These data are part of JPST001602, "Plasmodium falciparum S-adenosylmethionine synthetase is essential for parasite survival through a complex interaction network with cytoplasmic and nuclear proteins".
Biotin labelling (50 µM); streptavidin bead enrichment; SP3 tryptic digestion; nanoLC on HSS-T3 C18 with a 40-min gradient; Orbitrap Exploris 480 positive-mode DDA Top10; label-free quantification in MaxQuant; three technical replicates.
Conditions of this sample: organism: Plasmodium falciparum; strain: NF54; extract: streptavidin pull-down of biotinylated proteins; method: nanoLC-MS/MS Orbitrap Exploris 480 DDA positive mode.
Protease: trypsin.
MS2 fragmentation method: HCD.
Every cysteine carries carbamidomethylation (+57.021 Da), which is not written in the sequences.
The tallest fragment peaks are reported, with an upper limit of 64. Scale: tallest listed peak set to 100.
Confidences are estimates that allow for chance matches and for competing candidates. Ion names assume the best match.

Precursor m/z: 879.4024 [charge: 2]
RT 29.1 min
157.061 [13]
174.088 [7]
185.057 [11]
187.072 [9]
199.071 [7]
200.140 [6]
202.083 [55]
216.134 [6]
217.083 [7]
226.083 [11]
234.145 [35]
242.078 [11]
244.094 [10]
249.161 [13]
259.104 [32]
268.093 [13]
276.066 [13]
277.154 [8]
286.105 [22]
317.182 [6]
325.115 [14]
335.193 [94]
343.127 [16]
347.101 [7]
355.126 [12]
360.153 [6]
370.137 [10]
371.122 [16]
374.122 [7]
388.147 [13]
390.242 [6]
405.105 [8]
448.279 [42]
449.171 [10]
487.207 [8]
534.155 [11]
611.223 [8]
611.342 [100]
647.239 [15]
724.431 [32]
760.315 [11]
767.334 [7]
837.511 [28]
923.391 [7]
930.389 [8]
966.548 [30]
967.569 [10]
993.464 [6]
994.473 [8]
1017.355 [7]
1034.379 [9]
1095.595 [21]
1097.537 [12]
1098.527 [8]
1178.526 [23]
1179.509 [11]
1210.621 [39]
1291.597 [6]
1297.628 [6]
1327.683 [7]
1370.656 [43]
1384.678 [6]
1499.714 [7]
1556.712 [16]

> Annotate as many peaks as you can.
* 174.088 = a2
* 185.057 = b2-NH3
* 187.072 = internal GE
* 202.083 = b2
* 216.134 = y2-H2O
* 234.145 = y2
* 242.078 = b3-NH3
* 249.161 = internal IY-CO
* 259.104 = b3
* 276.066 = internal CD
* 277.154 = internal IY
* 317.182 = y3-H2O
* 335.193 = y3
* 347.101 = internal GEC
* 360.153 = a4
* 370.137 = b4-H2O
* 371.122 = b4-NH3
* 374.122 = internal DEE
* 388.147 = b4
* 390.242 = internal LIY
* 448.279 = y4
* 487.207 = internal DEEL
* 534.155 = internal ECDE
* 611.342 = y5
* 724.431 = y6
* 837.511 = y7
* 966.548 = y8
* 1017.355 = b9-NH3
* 1034.379 = b9
* 1095.595 = y9
* 1210.621 = y10
* 1370.656 = y11
* 1556.712 = y13

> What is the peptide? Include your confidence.
SNGECDEELIYITSK
Probability correct: 99%
Other candidates: -

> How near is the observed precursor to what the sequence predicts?
Error +4.4 ppm vs. calculated m/z 879.3985.

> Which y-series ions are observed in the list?
y2, y3, y4, y5, y6, y7, y8, y9, y10, y11 and y13.

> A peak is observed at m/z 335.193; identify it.
m/z: 335.193 | Ion: y3 | Description: the last 3 residues (TSK), charge 1+